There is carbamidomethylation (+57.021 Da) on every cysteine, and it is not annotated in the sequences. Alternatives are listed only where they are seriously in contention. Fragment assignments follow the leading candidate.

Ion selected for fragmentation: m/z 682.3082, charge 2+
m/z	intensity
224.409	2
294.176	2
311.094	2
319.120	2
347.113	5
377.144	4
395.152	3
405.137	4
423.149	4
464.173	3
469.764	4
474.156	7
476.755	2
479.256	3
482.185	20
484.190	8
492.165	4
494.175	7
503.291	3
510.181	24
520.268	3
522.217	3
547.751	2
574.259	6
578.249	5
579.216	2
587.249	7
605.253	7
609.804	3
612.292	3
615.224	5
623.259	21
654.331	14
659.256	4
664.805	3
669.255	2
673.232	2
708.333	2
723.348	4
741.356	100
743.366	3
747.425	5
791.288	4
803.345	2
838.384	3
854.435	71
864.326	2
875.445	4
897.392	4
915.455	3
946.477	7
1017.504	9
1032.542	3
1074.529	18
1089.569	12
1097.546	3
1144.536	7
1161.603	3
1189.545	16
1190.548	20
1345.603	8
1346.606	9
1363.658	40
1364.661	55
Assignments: [(294.18, "y2"), (319.12, "a4"), (347.11, "b4"), (423.15, "internal-SDGY"), (482.19, "a5"), (492.17, "b5-18"), (510.18, "b5"), (605.25, "b6-18"), (623.26, "b6"), (654.33, "y6"), (723.35, "y7-18"), (741.36, "y7"), (854.44, "y8"), (1017.50, "y9"), (1074.53, "y10"), (1189.55, "y11"), (1190.55, "y11 M+1")]
Candidates:
#1 SSDGYISATGMFK, probability 99%
PTMs: none; Monoisotopic mass: 1362.6126 Da; Precursor mass error: -7.9 ppm; Cleavages seen: 7 of 12; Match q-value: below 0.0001; Organism: Periconia digitata; Stretches of unproven order: A8-M11, F12-K13

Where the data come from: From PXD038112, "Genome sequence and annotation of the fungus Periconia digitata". Source organism: Periconia digitata. The sample: strain: Y3 (CNCM I-4278); material: mycelium. Digested with trypsin. The spectra were recorded on timsTOF Pro.